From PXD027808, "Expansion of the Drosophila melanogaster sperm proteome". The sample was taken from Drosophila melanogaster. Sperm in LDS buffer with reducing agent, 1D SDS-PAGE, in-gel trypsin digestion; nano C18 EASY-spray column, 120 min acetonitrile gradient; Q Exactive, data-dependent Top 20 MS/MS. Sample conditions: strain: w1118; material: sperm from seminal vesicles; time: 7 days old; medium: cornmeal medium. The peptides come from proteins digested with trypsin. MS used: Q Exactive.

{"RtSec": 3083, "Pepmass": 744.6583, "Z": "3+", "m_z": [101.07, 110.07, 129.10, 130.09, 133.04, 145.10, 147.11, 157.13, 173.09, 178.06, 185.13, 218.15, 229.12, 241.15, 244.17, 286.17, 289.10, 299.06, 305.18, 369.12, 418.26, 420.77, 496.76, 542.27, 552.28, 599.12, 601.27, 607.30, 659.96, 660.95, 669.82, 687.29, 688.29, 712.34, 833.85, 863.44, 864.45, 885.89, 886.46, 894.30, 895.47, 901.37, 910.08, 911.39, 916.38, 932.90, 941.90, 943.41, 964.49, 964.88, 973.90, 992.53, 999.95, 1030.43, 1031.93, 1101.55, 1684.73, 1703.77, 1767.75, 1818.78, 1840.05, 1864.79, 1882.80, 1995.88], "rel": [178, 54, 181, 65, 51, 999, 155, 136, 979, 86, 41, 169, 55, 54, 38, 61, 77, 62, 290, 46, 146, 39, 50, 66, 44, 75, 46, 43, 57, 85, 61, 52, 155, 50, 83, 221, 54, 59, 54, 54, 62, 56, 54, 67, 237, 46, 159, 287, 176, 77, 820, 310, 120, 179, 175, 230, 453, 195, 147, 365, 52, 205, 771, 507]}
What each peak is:
mz,ion
147.11,y1
218.15,y2
305.18,y3
418.26,y4
863.44,y8
964.49,y9
1101.55,y10
1684.73,y14
916.38,y15^2
973.90,y16^2
1030.43,y17^2
687.29,y17^3
173.09,b2
286.17,b3
129.10,y1-H2O
130.09,y1-NH3
542.27,y10-H2O^2
833.85,y14-H2O^2
1882.80,y16-CH4SO
941.90,y16-CH4SO^2
964.88,y16-H2O^2
1995.88,y17-CH4SO
145.10,a2
157.13,internal AI-CO
185.13,internal AI
229.12,internal ID
101.07,immonium Q
110.07,immonium H
133.04,immonium C(cam)
First choice: TAIDM[+15.9949]C[+57.0215]M[+15.9949]EFHTSTQELSAK
How sure: high, 99%
Mods: oxidation on M5, carbamidomethylation on C6 and oxidation on M7; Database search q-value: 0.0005; Protein's organism: Drosophila melanogaster; Precursor neutral mass: 2230.953 Da